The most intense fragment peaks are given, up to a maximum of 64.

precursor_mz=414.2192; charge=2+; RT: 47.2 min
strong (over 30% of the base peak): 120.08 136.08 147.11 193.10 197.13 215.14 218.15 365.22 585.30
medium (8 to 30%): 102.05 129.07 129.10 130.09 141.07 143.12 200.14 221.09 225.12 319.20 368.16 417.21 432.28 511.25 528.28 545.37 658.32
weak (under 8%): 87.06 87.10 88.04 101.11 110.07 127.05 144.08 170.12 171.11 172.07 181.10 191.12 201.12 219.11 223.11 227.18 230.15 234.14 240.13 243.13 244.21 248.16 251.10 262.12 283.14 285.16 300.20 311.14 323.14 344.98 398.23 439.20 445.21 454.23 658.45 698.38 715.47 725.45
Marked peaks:
* 147.11 = y1+
* 218.15 = y2+
* 365.22 = y3+
* 528.28 = y4+
* 585.30 = y5+
* 698.38 = y6+
* 243.13 = b2+
* 129.10 = y1-H2O+
* 130.09 = y1-NH3+
* 200.14 = y2-H2O+
* 201.12 = y2-NH3+
* 511.25 = y4-NH3+
* 225.12 = b2-H2O+
* 445.21 = b4-H2O+
* 102.05 = a1+
* 215.14 = a2+
* 143.12 = int(LG-CO)
* 171.11 = int(LG)
* 191.12 = int(FA-CO)
* 193.10 = int(GY-CO)
* 219.11 = int(FA)
* 221.09 = int(GY)
* 283.14 = int(YF-CO)
* 311.14 = int(YF)
* 368.16 = int(GYF)
* 439.20 = int(GYFA)
* 101.11 = imm. K
* 120.08 = imm. F
* 136.08 = imm. Y
Sequences that fit:
1. ELGYFAK (99%)
Calculated mass: 826.4225 Da
Error: +1.6 ppm
Matched intensity: 70%
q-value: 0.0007
Species: Entamoeba histolytica

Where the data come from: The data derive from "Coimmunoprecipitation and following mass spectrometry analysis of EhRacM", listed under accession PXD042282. This one is from Entamoeba histolytica HM-1:IMSS. Experimental condition: strain: HM-1:IMSS; material: trophozoites; genotype: empty vector (pEhEx-HA mock); treatment: DSP crosslinking; medium: BIS medium; extract: anti-HA co-immunoprecipitation eluate. Peptides were generated by digestion with trypsin. Instrument = Orbitrap Fusion Lumos.